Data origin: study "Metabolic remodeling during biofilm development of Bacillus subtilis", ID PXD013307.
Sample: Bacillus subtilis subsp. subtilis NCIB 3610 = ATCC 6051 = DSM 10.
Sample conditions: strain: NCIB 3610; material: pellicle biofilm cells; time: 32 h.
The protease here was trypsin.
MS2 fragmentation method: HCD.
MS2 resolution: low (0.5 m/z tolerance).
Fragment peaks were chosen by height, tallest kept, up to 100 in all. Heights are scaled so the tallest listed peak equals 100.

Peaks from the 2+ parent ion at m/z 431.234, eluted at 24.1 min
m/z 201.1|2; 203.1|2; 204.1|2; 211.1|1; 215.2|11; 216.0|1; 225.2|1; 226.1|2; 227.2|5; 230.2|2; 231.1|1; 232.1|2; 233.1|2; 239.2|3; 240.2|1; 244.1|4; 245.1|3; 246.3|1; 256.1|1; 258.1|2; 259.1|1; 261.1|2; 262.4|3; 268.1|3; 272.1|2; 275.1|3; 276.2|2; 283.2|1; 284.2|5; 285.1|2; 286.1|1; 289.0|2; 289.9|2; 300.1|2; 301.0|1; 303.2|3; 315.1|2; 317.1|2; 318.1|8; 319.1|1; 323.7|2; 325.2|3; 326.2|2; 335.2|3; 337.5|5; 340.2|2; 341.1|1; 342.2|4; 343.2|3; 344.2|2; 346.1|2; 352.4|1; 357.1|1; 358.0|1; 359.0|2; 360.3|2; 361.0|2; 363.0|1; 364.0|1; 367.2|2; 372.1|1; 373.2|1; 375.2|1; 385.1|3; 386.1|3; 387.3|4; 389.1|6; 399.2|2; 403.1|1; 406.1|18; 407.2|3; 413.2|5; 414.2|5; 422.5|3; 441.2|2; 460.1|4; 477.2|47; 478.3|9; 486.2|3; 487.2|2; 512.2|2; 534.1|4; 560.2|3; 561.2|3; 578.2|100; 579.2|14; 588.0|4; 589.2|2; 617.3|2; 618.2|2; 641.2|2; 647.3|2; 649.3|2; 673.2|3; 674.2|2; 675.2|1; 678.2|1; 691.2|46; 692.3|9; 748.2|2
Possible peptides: {"GIITAAC(+57.02)R": 0.99}
Chemical formula: C35H64N12O11S; Bonds covered: 5 of 7; Precursor neutral mass: 860.453 Da; Residues whose order the peaks leave open: G1-I2, C7-R8
Fragment ions:
ion	m/z
b3+	284.2
y2-NH3+	318.1
y2+	335.2
b4-H2O+	367.2
b4+	385.1
y3-NH3+	389.1
y3+	406.1
y3+ M+1	407.2
y4+	477.2
y4+ M+1	478.3
y5-H2O+	560.2
y5-NH3+	561.2
y5+	578.2
y5+ M+1	579.2
y6+	691.2
y6+ M+1	692.3